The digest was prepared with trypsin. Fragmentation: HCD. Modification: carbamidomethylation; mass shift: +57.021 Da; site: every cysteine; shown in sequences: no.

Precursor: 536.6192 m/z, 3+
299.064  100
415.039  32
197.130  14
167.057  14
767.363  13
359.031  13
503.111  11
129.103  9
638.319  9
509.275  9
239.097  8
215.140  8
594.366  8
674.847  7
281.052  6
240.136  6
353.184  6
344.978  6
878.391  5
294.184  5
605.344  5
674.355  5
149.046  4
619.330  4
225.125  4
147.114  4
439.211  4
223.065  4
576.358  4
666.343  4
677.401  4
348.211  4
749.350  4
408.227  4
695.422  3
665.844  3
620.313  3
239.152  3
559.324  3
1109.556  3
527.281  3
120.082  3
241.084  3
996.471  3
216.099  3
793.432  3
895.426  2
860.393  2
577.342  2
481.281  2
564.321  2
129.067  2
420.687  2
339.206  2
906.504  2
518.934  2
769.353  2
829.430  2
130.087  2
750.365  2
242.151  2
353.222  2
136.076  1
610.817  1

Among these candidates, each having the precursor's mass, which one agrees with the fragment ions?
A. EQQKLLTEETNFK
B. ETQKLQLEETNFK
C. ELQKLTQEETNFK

ELQKLTQEETNFK, labeled C.

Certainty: very high, 99%
Assigned peaks: 147.114: y1+ +K, 294.184: y2+ +F, 408.227: y3+ +N, 509.275: y4+ +T, 638.319: y5+ +E, 767.363: y6+ +E, 895.426: y7+ +Q, 996.471: y8+ +T, 1109.556: y9+ +L, 619.330: y10++ +K, 129.103: y1-H2O+, 130.087: y1-NH3+, 620.313: y5-H2O+, 749.350: y6-H2O+, 878.391: y7-NH3+, 439.211: y7-H2O++, 610.817: y10-NH3++, 674.355: y11-H2O++, 674.847: y11-NH3++, 225.125: b2-H2O+, 353.184: b3-H2O+, 481.281: b4-H2O+, 594.366: b5-H2O+, 348.211: b6-H2O++, 215.140: a2+, 120.082: immonium F